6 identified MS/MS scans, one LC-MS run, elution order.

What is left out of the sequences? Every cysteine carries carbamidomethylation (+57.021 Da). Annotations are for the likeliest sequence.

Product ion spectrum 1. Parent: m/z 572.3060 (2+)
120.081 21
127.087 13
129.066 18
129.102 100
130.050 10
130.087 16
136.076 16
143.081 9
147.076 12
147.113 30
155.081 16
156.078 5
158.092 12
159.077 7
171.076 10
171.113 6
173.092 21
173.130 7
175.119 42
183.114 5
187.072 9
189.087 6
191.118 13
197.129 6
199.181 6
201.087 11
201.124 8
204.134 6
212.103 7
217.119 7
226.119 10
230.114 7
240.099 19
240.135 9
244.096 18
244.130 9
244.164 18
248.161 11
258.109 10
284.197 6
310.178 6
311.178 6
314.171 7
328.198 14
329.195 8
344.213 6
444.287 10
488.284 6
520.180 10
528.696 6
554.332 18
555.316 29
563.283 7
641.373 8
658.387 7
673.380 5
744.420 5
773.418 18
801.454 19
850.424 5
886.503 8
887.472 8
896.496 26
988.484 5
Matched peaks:
- 147.113: y1 +K
- 488.284: y5
- 658.387: y7 +AV
- 773.418: y8 +D
- 886.503: y9 +I
- 258.109: b2 +EQ
- 129.102: y1-H2O
- 130.087: y1-NH3
- 201.124: y2-NH3
- 240.099: b2-H2O
- 230.114: a2
Top hit: EQIDAVQAAAK - very high

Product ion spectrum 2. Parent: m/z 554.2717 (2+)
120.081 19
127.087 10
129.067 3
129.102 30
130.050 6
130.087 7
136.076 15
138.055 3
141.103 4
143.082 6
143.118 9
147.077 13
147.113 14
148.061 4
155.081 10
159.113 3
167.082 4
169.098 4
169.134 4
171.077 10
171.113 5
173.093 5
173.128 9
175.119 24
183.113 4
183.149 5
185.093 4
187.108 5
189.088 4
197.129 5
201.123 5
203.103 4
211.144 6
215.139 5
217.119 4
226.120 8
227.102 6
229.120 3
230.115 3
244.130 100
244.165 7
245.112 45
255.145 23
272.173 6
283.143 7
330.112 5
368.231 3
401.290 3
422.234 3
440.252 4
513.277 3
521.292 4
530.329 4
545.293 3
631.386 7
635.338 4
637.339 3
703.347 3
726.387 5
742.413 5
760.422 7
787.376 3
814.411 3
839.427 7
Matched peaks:
- 175.119: y1 +R
- 401.290: y3 +LI
- 530.329: y4 +E
- 631.386: y5 +T
- 760.422: y6 +E
- 742.413: y6-H2O
- 330.112: b3-H2O
- 173.093: a2
Top hit: EAM[Oxidation]ETELIR - high

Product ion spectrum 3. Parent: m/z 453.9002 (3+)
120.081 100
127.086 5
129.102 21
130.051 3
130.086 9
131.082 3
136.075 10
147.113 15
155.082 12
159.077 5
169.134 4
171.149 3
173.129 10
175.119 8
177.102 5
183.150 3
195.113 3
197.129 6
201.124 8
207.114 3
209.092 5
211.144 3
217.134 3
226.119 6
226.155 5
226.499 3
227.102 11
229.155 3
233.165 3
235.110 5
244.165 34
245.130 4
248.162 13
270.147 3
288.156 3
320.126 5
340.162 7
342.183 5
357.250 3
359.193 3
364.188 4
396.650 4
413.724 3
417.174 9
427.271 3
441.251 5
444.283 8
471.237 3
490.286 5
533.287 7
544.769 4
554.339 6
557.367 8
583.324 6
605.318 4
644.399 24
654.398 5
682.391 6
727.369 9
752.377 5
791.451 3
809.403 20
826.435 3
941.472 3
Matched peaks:
- 175.119: y1 +R
- 533.287: y4 +MVQ
- 727.369: y6 +GH
- 364.188: y6^2
- 826.435: y7 +V
- 413.724: y7^2
- 941.472: y8 +D
- 471.237: y8^2
- 544.769: y9^2 +F
- 159.077: b2 +AS
- 809.403: b8-H2O
- 131.082: a2
- 244.165: a3
- 120.081: imm(F)
Top hit: ASLFDVGHMVQR - very high

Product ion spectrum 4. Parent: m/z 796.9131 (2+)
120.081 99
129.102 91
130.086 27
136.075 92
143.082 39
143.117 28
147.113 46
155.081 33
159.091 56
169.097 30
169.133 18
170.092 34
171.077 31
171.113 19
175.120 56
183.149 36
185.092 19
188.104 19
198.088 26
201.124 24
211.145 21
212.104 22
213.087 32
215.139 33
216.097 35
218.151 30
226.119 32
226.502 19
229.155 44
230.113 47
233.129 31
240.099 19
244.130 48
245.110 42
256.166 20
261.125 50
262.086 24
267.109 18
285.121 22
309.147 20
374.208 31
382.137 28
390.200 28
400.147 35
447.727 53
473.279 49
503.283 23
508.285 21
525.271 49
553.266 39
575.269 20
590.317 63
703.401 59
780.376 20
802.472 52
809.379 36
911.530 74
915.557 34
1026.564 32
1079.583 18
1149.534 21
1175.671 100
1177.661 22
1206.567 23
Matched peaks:
- 147.113: y1 +K
- 218.151: y2 +A
- 390.200: y4 +GD
- 503.283: y5 +L
- 590.317: y6 +S
- 703.401: y7 +L
- 802.472: y8 +V
- 915.557: y9 +L
- 1175.671: y11 +PY
- 216.097: b3 +GGT
- 129.102: y1-H2O
- 130.086: y1-NH3
- 201.124: y2-NH3
- 198.088: b3-H2O
- 285.121: b4-H2O
- 400.147: b5-H2O
- 188.104: a3
- 374.208: int. PYL
- 473.279: int. PYLV
- 136.075: imm(Y)
Top hit: GGTSDPYLVLSLGDAK - very high

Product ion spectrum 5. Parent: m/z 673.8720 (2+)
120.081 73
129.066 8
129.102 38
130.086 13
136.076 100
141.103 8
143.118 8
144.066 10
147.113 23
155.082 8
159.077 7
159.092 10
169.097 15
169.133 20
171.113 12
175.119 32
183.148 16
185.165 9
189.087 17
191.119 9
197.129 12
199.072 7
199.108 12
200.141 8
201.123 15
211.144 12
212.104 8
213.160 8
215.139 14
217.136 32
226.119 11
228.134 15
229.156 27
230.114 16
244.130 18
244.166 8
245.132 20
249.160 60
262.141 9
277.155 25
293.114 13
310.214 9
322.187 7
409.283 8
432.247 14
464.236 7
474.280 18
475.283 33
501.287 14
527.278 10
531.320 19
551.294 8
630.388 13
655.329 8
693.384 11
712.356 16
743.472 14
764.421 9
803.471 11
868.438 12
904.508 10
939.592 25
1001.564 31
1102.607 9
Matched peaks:
- 175.119: y1 +R
- 803.471: y7
- 904.508: y8 +T
- 1001.564: y9 +P
- 501.287: y9^2
- 1102.607: y10 +T
- 245.132: b2 +ML
- 217.136: a2
Top hit: MLTPTSSLDLLR - high

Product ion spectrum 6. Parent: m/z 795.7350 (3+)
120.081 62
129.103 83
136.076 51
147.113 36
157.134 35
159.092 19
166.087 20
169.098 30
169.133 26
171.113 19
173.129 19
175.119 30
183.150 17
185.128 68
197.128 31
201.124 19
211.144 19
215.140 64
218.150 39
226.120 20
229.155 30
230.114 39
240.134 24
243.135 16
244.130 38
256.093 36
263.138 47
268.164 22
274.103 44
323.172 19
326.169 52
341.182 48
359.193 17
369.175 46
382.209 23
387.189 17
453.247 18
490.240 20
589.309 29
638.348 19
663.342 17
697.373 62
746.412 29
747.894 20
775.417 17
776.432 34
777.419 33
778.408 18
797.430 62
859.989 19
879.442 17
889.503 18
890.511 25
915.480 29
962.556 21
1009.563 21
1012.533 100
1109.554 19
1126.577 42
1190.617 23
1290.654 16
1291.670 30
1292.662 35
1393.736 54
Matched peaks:
- 147.113: y1 +K
- 218.150: y2 +A
- 915.480: y8
- 1012.533: y9 +P
- 1126.577: y10 +N
- 1393.736: y13 +PAV
- 697.373: y13^2
- 747.894: y14^2 +T
- 274.103: b3 +EGS
- 387.189: b4 +L
- 129.103: y1-H2O
- 201.124: y2-NH3
- 1109.554: y10-NH3
- 256.093: b3-H2O
- 369.175: b4-H2O
- 359.193: a4
- 268.164: int. PAV
- 382.209: int. PAVN
- 120.081: imm(F)
Top hit: EGSLLEDFTPAVNPPKEIDDAK - high

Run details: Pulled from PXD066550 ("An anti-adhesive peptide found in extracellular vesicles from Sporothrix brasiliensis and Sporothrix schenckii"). The origin of the sample is Sporothrix sp. The sample was digested using trypsin. Mass spectrometer: Orbitrap Exploris 480. Fragmentation method: HCD.